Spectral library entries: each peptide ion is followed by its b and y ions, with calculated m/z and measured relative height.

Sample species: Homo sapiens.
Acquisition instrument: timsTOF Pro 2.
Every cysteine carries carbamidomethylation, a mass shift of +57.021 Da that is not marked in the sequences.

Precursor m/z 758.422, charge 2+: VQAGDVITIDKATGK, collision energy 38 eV
204.134 19.6 [y2]
228.134 15.5 [b2]
299.171 29.6 [b3]
305.182 45.3 [y3]
356.193 18.9 [b4]
376.219 21.3 [y4]
471.220 22.8 [b5]
504.314 35.3 [y5]
570.288 22.6 [b6]
619.341 46.4 [y6]
683.372 21.1 [b7]
732.425 37.0 [y7]
784.420 19.2 [b8]
833.473 100.0 [y8]
897.504 17.7 [b9]
946.557 54.1 [y9]
1012.531 12.3 [b10]
1045.625 24.7 [y10]
1140.626 12.5 [b11]
1160.652 18.3 [y11]
1211.663 16.8 [b12]
1217.674 16.4 [y12]
1288.711 48.3 [y13]
1312.711 2.6 [b13]
1369.732 12.5 [b14]

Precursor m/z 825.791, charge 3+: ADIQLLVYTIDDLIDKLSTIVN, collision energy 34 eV
428.214 49.2 [b4]
446.261 91.7 [y4]
533.293 75.0 [y5]
654.382 83.3 [b6]
753.451 37.1 [b7]
889.499 50.8 [y8]
916.514 62.9 [b8]
972.040 100.0 [b17 2+]
1002.583 50.0 [y9]
1015.556 79.5 [b18 2+]
1066.080 62.1 [b19 2+]
1122.622 59.9 [b20 2+]
1230.694 92.4 [y11]

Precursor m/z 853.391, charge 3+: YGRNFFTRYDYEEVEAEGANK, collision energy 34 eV
389.214 64.2 [y4]
518.257 77.1 [y5]
589.294 68.8 [y6]
660.810 89.0 [b10 2+]
806.863 91.7 [b12 2+]
817.405 81.6 [y8]
871.384 70.7 [b13 2+]
985.439 100.0 [b15 2+]
1149.509 77.1 [b19 2+]
1238.554 65.1 [y11]

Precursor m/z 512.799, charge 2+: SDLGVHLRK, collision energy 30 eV
303.214 54.9 [y2]
316.150 65.3 [b3]
373.172 54.3 [b4]
416.298 34.7 [y3]
472.240 41.6 [b5]
553.357 68.2 [y4]
609.299 44.5 [b6]
652.425 68.8 [y5]
709.447 100.0 [y6]
822.531 48.0 [y7]
878.484 39.3 [b8]
937.558 49.1 [y8]